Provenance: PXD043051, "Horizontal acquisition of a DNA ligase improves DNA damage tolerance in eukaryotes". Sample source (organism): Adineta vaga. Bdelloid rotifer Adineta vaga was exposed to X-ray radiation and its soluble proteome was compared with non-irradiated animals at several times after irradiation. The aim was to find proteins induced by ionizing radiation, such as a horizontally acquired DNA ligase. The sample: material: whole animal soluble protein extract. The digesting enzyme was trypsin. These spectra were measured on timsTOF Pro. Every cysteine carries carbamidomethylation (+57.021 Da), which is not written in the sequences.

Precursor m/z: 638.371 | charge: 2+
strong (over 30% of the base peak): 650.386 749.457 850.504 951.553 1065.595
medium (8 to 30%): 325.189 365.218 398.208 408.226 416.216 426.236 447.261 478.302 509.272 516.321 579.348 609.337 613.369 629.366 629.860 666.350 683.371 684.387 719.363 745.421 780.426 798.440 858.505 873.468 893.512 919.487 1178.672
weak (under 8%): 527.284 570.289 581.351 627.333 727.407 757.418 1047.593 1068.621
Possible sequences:
1) PINTTVATLFAK (almost certain)
Molecular formula: C59H98N14O17
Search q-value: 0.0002
Neutral mass: 1274.727 Da
Peptide ends: one end was not made by the enzyme
Peak labels:
- 365.218: y3
- 478.302: y4
- 579.348: y5
- 650.386: y6
- 749.457: y7
- 850.504: y8
- 951.553: y9
- 1065.595: y10
- 1178.672: y11
- 325.189: b3
- 426.236: b4
- 527.284: b5
- 798.440: b8
- 1047.593: y10-H2O
- 408.226: b4-H2O
- 509.272: b5-H2O
- 780.426: b8-H2O
- 893.512: b9-H2O
- 629.366: p-H2O(2+)
- 629.860: p-NH3(2+)
- 416.216: int NTTV